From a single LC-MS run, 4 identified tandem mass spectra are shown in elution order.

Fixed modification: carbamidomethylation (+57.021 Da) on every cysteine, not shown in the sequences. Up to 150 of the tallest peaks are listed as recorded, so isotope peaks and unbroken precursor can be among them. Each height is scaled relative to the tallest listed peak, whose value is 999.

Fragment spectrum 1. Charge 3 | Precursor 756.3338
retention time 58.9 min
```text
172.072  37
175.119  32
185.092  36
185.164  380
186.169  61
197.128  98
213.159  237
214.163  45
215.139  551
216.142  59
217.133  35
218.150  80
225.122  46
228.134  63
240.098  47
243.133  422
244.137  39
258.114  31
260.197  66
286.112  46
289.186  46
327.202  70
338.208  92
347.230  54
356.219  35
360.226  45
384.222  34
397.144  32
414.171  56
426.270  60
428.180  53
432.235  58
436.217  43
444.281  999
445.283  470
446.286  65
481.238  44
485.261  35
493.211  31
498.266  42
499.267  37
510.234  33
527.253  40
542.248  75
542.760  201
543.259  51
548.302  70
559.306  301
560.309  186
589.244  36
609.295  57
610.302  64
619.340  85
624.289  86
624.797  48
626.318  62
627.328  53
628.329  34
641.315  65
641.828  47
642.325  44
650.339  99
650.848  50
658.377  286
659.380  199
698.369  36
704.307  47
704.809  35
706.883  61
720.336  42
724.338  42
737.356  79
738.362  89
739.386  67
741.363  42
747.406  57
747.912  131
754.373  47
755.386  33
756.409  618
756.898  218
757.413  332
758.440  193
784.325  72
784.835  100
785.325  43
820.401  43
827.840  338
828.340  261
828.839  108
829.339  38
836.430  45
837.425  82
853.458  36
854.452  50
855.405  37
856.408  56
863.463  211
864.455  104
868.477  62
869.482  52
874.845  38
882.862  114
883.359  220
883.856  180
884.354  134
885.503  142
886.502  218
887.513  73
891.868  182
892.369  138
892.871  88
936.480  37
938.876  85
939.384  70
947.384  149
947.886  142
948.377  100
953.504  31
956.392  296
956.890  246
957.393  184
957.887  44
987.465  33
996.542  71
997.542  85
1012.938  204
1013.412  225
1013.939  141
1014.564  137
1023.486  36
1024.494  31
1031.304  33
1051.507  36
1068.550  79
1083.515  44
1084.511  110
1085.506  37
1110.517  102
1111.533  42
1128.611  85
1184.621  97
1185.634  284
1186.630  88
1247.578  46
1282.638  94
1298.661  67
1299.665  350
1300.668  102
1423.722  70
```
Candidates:
- ELLEQSCCHSCPFASTAAAK - near certain
Molecular formula: C93H147N27O33S3
Mass error: -0.9 ppm
Order taken from the database: E1-L2, P12-F13, S15-T16, A19-K20
Interpreted peaks:
215.14,a2
243.13,b2
827.84,y15(2+)
956.39,y17(2+)
828.34,y15(2+) isotope
956.89,y17(2+) isotope
883.36,y16-NH3(2+)
863.46,y9
1012.94,y18(2+)
957.39,y17(2+) 2nd isotope
891.87,y16(2+)
883.86,y16-NH3(2+) isotope
947.38,y17-H2O(2+)
947.89,y17-H2O(2+) isotope
892.37,y16(2+) isotope
884.35,y16-NH3(2+) 2nd isotope
882.86,y16-H2O(2+)
828.84,y15(2+) 2nd isotope
1110.52,y11
338.21,b3-H2O
892.87,y16(2+) 2nd isotope
624.29,y12(2+)
619.34,y7
218.15,y2
784.33,y14(2+)
548.30,y6
216.14,a2 isotope
432.24,y9(2+)
704.31,y13(2+)
289.19,y3
1247.58,y12
225.12,b2-H2O
360.23,y4
957.89,y17(2+) 3rd isotope
244.14,b2 isotope
829.34,y15(2+) 3rd isotope
1023.49,y10
356.22,b3
704.81,y13(2+) isotope
485.26,b4
1024.49,y10 isotope
Probable second peptide in the scan: VLNGNQQVVDPSLK (2+, m/z 755.91): b2 213.16, y2 260.20, b3 327.20, y3 347.23, b4 384.22, y4 444.28, b5 498.27, y5 559.31, y6 658.38, y8 885.50, y11 1184.62, y12 1298.66

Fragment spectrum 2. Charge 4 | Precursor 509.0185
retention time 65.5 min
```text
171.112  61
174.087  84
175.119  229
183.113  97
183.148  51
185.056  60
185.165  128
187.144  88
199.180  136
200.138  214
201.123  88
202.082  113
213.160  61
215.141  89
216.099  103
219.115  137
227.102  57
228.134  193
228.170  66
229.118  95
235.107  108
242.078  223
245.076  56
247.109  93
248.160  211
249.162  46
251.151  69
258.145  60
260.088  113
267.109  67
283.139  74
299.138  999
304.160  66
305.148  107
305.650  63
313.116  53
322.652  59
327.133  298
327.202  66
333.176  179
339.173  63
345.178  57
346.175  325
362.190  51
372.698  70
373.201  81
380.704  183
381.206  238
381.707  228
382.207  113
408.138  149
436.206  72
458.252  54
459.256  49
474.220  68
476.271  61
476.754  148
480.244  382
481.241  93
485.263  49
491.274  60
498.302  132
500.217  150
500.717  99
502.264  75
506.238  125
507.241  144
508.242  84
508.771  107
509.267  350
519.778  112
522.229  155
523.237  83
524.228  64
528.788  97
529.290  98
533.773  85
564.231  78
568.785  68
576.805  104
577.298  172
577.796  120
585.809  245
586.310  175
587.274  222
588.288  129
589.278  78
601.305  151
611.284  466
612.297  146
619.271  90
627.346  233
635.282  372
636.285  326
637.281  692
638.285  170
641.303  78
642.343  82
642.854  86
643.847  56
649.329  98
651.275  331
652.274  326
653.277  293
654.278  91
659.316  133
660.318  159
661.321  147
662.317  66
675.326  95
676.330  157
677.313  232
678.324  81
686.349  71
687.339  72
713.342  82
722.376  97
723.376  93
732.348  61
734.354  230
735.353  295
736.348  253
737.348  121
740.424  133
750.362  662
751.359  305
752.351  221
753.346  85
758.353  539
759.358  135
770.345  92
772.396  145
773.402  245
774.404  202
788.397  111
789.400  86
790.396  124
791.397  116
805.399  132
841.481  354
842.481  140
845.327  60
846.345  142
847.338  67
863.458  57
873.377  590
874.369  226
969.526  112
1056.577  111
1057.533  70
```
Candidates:
- TKDEYLINSQTIEHITK - near certain
Molecular formula: C89H145N23O31
Mass error: -1.4 ppm
Order taken from the database: T1-D3, H14-I15, T16-K17
Interpreted peaks:
637.28,b5
750.36,b6
480.24,b8-H2O(2+)
841.48,y7
751.36,b6 isotope
585.81,y10(2+)
627.35,y5
248.16,y2
586.31,y10(2+) isotope
577.30,y10-NH3(2+)
638.29,b5 isotope
408.14,int. DEY
476.75,y8-NH3(2+)
842.48,y7 isotope
740.42,y6
498.30,y4
588.29,b10-NH3(2+)
577.80,y10-NH3(2+) isotope
969.53,y8
519.78,y9-H2O(2+)
1056.58,y9
576.81,y10-H2O(2+)
529.29,y9(2+) isotope
722.38,a6
528.79,y9(2+)
481.24,int. TIEH
619.27,b5-H2O
642.34,y11(2+)
474.22,b4
476.27,y8-H2O(2+)
732.35,b6-H2O
345.18,b3
863.46,b7
485.26,y8(2+)
249.16,y2 isotope
Probable second peptide in the scan: VKEGM[Oxidation]NIVEAMER (3+, m/z 507.92): y1 175.12, b2 228.17, y2 304.16, y4 506.24, y5 635.28, y6 734.35, b7 788.40

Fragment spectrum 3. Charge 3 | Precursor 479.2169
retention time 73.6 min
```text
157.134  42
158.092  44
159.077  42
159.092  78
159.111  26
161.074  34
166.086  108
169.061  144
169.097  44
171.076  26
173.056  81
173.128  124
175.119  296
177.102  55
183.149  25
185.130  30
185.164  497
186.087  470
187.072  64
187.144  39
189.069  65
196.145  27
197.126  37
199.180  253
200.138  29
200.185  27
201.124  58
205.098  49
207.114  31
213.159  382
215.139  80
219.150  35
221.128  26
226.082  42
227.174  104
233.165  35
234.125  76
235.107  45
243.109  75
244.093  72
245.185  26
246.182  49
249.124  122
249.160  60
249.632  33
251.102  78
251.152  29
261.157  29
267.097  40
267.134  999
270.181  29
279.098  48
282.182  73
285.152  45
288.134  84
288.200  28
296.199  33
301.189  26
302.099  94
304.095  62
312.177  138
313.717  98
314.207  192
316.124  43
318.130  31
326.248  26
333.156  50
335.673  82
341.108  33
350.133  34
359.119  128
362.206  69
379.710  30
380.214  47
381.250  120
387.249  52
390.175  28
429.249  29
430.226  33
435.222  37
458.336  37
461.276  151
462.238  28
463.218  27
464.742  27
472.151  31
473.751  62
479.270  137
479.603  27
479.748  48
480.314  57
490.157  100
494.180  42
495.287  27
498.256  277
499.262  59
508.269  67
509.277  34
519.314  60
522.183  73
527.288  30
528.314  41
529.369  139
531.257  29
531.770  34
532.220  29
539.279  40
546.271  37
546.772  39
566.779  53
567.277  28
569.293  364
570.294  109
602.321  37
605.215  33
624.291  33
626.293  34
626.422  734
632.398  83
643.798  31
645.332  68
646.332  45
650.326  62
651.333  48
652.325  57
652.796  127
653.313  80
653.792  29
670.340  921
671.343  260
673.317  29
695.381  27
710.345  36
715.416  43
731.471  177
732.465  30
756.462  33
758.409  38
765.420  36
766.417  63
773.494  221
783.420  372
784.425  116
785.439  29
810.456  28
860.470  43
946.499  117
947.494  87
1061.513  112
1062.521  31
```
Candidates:
- MGDADYLTAWHR - near certain
Molecular formula: C63H90N18O19S
Mass error: -4.3 ppm
Order taken from the database: none
Interpreted peaks:
670.34,y5
783.42,y6
569.29,y4
175.12,y1
498.26,y3
671.34,y5 isotope
312.18,y2
359.12,int. GDAD
652.80,y11(2+)
784.43,y6 isotope
1061.51,y8
570.29,y4 isotope
490.16,b5
302.10,int. DAD
335.67,y5(2+)
653.31,y5-NH3
159.09,imm. W
244.09,int. GDA
189.07,b2
473.75,y7(2+)
304.10,b3
499.26,y3 isotope
652.33,y5-H2O
566.78,y9(2+)
285.15,y4(2+)
158.09,y1-NH3
765.42,y6-H2O
350.13,int. ADY
161.07,a2
249.63,y3(2+)
624.29,y10(2+)
472.15,b5-H2O
1062.52,y8 isotope
643.80,y11-H2O(2+)
531.26,y8(2+)
567.28,y9(2+) isotope
463.22,int. ADYL
464.74,y7-H2O(2+)

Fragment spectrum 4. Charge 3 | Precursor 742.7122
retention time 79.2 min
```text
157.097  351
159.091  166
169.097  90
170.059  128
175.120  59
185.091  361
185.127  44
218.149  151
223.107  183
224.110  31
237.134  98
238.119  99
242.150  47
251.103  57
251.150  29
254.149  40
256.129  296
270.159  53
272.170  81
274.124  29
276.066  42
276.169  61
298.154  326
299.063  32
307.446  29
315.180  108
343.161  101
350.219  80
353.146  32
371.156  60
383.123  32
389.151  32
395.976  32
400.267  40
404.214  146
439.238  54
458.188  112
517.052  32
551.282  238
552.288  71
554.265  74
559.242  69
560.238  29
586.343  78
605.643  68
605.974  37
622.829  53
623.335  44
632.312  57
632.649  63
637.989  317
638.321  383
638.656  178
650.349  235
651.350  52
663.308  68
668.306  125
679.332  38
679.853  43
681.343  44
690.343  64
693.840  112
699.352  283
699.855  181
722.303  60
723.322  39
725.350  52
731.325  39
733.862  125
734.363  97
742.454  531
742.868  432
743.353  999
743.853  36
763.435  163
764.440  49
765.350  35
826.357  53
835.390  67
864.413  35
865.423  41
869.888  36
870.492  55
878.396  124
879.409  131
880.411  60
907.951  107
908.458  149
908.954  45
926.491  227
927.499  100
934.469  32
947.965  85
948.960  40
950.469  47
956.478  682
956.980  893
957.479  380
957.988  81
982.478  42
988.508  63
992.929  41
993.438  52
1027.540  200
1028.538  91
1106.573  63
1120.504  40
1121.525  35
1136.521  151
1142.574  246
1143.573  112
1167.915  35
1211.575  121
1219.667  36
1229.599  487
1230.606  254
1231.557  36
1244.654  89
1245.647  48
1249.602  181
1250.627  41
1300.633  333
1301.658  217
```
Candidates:
- WKPPMIDNPNYQGVWKPR - near certain
Molecular formula: C104H152N28O25S
Mass error: -2.5 ppm
Order taken from the database: W1-K2, P4-D7, P9-Y11, Q12-V14
Interpreted peaks:
956.98,y16(2+) isotope
956.48,y16(2+)
638.32,y16(3+) isotope
957.48,y16(2+) 2nd isotope
298.15,b2-NH3
637.99,y16(3+)
638.66,y16(3+) 2nd isotope
159.09,imm. W
908.46,y15(2+) isotope
315.18,b2
907.95,y15(2+)
1244.65,y10
947.97,y16-NH3(2+)
272.17,y2
957.99,y16(2+) 3rd isotope
586.34,y4
175.12,y1
870.49,y7
622.83,y10(2+)
1245.65,y10 isotope
908.95,y15(2+) 2nd isotope
623.34,y10(2+) isotope
679.85,y11(2+)
982.48,b8
400.27,y3
Probable second peptide in the scan: SPASDTYIVFGEAK (2+, m/z 742.87): b2 185.09, y2 218.15, b3 256.13, b4 343.16, y4 404.21, b5 458.19, y5 551.28, y6 650.35, y7 763.44, y8 926.49, y9 1027.54, y10 1142.57, y11 1229.60, y12 1300.63

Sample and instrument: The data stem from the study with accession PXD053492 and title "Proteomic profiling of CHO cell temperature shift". Material from Cricetulus griseus was analysed. Proteolysis: trypsin. Instrument and fragmentation method: Orbitrap Eclipse, HCD.